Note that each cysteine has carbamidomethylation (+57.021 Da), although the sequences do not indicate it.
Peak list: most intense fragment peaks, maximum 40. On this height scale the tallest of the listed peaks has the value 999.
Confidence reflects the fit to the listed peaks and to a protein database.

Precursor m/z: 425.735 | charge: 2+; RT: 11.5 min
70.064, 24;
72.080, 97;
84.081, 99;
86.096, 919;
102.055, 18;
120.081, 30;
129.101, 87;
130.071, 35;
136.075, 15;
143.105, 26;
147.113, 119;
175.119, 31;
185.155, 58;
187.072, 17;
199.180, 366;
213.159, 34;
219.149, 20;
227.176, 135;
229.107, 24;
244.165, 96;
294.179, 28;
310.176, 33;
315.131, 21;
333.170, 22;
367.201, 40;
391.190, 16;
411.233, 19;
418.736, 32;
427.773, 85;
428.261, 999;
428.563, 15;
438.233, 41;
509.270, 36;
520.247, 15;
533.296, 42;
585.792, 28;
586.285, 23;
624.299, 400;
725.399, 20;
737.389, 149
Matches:
1. LLDAAGYK	secure
Molecular formula: C39H63N9O12 | Monoisotopic mass: 849.4596 Da | Backbone bonds with an ion: 7 of 7 | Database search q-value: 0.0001 | Precursor neutral mass: 849.455 Da
Assigned peaks:
m/z 84.081: imm K-NH3
m/z 86.096: imm L/I
m/z 129.101: y1-H2O
m/z 136.075: imm Y
m/z 147.113: y1
m/z 187.072: int. DA
m/z 199.180: a2
m/z 227.176: b2
m/z 310.176: y2
m/z 315.131: int. DAAG
m/z 367.201: y3
m/z 438.233: y4
m/z 509.270: y5
m/z 624.299: y6
m/z 737.389: y7

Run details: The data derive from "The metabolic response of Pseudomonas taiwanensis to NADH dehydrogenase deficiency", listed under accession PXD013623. The sample was taken from Pseudomonas taiwanensis. Recorded for this sample: strain: VLB120; material: cells. Protease used: trypsin. The instrument used was 6550 iFunnel Q-TOF LC/MS.